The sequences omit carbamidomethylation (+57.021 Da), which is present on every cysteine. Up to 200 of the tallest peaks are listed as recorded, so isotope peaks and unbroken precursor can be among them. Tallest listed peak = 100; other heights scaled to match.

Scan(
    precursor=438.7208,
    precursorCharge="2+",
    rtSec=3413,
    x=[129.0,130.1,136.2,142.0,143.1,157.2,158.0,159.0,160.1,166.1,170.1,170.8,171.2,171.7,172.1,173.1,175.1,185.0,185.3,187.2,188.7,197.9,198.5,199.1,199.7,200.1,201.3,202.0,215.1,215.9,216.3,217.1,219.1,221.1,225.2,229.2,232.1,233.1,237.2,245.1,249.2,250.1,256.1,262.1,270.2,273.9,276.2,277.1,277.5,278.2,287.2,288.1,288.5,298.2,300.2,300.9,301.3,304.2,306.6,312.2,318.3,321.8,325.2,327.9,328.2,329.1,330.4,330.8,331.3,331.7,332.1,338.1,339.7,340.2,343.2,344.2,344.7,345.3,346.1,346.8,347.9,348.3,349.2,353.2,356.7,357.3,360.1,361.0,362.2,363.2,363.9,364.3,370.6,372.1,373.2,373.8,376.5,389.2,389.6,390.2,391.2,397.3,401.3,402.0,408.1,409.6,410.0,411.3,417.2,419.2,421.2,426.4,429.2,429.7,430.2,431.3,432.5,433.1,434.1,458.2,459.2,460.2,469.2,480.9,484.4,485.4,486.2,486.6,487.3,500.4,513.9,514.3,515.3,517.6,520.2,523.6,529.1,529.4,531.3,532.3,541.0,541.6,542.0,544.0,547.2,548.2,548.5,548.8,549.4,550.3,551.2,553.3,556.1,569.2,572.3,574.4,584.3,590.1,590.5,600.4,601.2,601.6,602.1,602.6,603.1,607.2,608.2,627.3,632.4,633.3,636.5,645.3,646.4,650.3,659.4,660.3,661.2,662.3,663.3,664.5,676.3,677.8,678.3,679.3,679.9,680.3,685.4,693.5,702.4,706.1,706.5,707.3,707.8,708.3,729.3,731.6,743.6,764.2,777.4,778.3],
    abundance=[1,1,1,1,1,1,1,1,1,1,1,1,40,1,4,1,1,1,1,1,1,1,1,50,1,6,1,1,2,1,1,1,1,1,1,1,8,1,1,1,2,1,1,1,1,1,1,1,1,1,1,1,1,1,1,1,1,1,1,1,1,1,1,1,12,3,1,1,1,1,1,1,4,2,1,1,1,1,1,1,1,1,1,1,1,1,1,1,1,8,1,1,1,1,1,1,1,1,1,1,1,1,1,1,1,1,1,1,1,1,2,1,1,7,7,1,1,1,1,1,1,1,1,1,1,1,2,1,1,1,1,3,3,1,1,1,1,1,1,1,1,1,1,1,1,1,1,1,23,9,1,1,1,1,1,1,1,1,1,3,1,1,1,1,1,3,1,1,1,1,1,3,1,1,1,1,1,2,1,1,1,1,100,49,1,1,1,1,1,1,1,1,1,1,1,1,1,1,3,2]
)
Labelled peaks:
171.2  a2
199.1  b2
215.1  y2-NH3
232.1  y2
328.2  b3
339.7  y5++
363.2  y3
429.7  prec-H2O++
486.2  a4
514.3  b4
549.4  y4
550.3  y4 13C
645.3  b5
646.4  b5 13C
678.3  y5
679.3  y5 13C
777.4  y6
778.3  y6 13C
What it could be: {"VVEWMGR": "99%"}
Theoretical neutral mass: 875.4324 Da | Mass error: -6.1 ppm | Share of listed intensity explained: 72% | Cleavages seen: 5 of 6 | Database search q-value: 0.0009 | Species: Prymnesium parvum | Neutral mass: 875.427 Da

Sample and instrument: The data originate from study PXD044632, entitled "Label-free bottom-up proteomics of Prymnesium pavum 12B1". Species of origin: Prymnesium parvum. Recorded for this sample: strain: 12B1; material: lyophilized cell pellet; extract: tryptic peptides (urea/SDS lysate). The protease here was trypsin. The measurements used Orbitrap Fusion as the mass spectrometer and CID for fragmentation. Fragments were measured at unit resolution, so match them within 0.5 m/z.